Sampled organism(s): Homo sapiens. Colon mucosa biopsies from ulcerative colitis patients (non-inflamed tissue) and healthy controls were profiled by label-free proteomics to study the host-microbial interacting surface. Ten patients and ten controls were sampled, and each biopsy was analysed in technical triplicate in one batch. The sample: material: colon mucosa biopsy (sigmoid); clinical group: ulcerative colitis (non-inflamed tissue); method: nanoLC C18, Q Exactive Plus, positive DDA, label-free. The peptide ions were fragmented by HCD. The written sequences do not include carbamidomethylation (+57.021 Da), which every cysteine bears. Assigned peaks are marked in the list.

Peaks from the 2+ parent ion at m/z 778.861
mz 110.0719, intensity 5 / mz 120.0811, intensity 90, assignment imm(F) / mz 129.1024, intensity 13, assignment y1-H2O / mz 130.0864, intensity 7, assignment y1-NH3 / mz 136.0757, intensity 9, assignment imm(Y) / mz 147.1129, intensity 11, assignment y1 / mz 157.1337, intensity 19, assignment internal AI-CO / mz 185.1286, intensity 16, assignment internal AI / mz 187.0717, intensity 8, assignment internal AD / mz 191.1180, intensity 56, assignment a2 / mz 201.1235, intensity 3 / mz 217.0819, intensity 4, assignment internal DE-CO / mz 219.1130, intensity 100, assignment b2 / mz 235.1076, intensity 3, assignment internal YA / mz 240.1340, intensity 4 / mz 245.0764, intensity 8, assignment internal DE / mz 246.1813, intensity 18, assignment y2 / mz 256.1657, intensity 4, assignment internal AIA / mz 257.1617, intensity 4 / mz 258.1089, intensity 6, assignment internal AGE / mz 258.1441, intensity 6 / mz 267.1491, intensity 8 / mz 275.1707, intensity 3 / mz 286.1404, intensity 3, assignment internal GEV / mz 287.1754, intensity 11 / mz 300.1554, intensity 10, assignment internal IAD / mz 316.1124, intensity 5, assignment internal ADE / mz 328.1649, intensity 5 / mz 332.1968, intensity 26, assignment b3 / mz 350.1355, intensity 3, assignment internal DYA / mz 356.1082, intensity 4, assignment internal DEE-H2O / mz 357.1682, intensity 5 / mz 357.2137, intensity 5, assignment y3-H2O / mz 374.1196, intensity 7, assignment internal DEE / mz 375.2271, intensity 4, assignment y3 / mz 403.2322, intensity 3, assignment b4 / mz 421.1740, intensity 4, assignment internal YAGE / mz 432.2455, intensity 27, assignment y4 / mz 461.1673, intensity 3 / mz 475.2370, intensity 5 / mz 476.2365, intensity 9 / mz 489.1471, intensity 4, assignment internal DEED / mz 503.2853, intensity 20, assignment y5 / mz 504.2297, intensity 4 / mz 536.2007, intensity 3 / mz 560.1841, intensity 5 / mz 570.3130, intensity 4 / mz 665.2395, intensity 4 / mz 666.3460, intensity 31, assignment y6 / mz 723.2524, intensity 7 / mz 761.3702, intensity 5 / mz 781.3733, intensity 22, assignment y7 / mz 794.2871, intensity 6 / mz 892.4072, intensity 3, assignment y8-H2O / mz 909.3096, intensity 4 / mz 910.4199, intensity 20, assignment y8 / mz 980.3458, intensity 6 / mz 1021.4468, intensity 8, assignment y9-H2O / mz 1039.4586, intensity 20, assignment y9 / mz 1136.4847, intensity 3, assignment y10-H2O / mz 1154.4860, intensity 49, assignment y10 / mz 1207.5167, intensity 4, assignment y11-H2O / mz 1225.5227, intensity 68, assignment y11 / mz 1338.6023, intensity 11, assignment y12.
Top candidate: FAIADEEDYAGEVK
Posterior probability: 0.99
Monoisotopic mass: 1555.7042 Da; Intensity explained: 86%; Protein: Protein disulfide-isomerase A4 (PDIA4, P13667); Location: 450-463; Measured neutral mass: 1555.707 Da; Order not shown by the fragments: F1-A2